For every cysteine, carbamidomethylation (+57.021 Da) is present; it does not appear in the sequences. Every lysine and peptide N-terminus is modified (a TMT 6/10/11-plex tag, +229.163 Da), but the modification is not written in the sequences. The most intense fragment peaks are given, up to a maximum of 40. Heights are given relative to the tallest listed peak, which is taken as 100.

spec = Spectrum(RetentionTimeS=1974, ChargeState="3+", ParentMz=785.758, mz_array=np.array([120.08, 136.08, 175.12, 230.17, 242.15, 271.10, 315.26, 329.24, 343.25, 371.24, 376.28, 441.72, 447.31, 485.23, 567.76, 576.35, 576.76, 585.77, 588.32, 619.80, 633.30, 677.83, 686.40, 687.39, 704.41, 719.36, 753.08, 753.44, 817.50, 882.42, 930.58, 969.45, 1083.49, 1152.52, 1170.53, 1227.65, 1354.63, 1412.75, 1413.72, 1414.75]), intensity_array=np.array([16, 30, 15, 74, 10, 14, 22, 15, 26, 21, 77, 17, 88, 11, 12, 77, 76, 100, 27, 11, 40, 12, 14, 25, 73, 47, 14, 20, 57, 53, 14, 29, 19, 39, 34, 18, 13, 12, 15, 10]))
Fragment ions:
| m/z | ion |
|---|---|
| 447.31 | y2 |
| 576.35 | y3 |
| 376.28 | y1 |
| 230.17 | whole tag |
| 704.41 | y4 |
| 817.50 | y5 |
| 882.42 | b5 |
| 719.36 | b4 |
| 1152.52 | b8-H2O |
| 1170.53 | b8 |
| 136.08 | imm. Y |
| 969.45 | b6 |
| 588.32 | b3 |
| 687.39 | y4-NH3 |
| 1083.49 | b7 |
| 930.58 | y6 |
| 686.40 | y4-H2O |
| 1354.63 | b10 |
| 242.15 | internal LQ |
Candidate: QTEMYSNSIAALLQEAK [very strong, 99%]
Modified residues: only the fixed ones
Formula: C97[13C]8H173N23[15N]2O33S
Cleavages seen: 13 of 16
Protein: HECT domain E3 ubiquitin protein ligase 4 (HECTD4, A0A8V0ZZS1)
Species: Gallus gallus
Order not fixed by the main ion series: Q1-E3, I9-A10

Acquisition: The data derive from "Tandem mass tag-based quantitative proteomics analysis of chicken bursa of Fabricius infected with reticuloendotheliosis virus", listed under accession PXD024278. organism=Gallus gallus. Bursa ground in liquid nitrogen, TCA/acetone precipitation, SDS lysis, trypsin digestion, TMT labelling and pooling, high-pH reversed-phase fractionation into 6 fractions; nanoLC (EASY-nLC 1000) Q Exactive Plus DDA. Recorded for this sample: strain: specific-pathogen-free chicken; material: bursa of Fabricius; fraction: 5. Proteolysis was carried out with trypsin. Instrument = Q Exactive Plus; fragmentation = HCD.